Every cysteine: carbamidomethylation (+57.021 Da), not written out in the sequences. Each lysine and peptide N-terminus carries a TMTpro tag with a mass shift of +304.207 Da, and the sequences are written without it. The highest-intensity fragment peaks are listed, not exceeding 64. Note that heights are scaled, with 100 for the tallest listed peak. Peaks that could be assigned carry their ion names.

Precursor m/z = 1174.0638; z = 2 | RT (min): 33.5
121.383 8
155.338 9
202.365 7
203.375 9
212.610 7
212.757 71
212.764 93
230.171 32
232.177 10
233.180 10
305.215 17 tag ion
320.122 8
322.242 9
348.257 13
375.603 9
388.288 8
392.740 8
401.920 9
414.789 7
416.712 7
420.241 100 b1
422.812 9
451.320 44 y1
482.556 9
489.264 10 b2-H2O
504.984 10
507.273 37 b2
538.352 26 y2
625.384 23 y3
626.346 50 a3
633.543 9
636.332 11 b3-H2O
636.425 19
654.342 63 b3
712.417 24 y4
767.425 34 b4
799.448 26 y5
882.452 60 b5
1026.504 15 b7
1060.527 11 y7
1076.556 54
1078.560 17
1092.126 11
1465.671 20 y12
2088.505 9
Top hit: DSFIDSGSSSCTSSSSK
Match confidence: confident
Modified residues: only the fixed ones
Formula: C83[13C]14H157N21[15N]4O39S
Calculated mass: 2346.1142 Da
Precursor error: -0.5 ppm
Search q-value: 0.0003
Precursor neutral mass: 2346.113 Da

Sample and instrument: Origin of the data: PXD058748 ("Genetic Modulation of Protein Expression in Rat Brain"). Source organism: Rattus norvegicus. Recorded for this sample: material: whole brain. Protein digestion was performed with trypsin. The fragmentation method was HCD, and the measurements were made on Orbitrap Fusion.